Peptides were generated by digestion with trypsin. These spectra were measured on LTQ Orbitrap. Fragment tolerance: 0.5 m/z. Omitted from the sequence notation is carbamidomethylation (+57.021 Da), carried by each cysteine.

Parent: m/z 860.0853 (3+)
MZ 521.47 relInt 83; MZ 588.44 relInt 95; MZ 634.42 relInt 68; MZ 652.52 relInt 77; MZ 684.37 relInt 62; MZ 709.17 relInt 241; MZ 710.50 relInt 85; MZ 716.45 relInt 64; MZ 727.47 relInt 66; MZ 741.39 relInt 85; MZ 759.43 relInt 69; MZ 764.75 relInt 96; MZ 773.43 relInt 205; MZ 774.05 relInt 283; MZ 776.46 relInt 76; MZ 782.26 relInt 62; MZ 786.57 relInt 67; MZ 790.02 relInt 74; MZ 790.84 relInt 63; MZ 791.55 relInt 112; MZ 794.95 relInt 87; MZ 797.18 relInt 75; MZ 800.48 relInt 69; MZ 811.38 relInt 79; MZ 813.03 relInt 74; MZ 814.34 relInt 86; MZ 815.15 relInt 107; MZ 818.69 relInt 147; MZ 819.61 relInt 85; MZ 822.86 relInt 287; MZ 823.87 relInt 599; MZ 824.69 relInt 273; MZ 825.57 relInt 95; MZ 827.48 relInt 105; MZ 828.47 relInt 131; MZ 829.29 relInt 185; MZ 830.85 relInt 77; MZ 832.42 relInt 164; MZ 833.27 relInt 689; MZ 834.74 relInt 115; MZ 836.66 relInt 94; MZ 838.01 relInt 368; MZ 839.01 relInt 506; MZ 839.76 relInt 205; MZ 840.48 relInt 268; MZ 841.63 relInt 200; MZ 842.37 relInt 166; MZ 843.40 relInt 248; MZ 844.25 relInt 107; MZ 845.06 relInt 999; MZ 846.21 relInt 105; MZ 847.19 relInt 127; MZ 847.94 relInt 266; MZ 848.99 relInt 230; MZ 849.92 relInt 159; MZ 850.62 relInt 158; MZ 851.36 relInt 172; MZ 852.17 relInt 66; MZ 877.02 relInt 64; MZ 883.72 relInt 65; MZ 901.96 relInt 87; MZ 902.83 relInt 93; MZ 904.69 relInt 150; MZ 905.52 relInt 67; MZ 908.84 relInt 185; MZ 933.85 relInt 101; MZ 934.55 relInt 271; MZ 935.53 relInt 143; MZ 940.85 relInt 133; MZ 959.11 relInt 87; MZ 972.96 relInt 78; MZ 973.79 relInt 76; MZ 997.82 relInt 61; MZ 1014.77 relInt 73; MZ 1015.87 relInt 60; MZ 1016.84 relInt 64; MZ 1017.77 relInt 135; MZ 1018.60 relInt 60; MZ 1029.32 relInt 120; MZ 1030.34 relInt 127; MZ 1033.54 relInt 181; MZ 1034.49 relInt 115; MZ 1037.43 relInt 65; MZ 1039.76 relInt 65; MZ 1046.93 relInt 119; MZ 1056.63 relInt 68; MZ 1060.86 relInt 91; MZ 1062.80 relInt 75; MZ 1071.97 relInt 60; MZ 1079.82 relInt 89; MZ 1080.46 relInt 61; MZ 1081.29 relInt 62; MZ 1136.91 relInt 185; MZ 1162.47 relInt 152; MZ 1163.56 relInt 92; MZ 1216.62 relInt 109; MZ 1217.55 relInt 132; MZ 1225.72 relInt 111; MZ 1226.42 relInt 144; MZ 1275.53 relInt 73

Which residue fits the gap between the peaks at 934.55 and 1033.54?
Taking the difference yields 98.99, in agreement with valine (V), residue mass 99.07.

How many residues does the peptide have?
A total of 21 residues.

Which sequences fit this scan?
KAYWQVHM[Oxidation]DQLEVGNELTLCK
Chance of being right: 0.99

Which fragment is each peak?
b_9²⁺	588.44
y_5	634.42
b_10²⁺	652.52
b_11²⁺	709.17
b_6-NH3	759.43
b_12²⁺	773.43
b_6	776.46
b_13²⁺	822.86
y_14²⁺	833.27
b_14²⁺	851.36
y_15²⁺	901.96
y_8	934.55
y_8+i	935.53
b_16²⁺	972.96
y_9	1033.54
y_9+i	1034.49
y_10	1162.47
y_10+i	1163.56
b_20²⁺ or y_20-H2O²⁺	1216.62
y_20²⁺	1225.72

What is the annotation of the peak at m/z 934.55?
Ion y_8 is the peak at m/z 934.55: the last 8 residues (GNELTLCK), charge 1+.

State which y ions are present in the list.
y5, y8, y9, y10, y14, y15 and y20.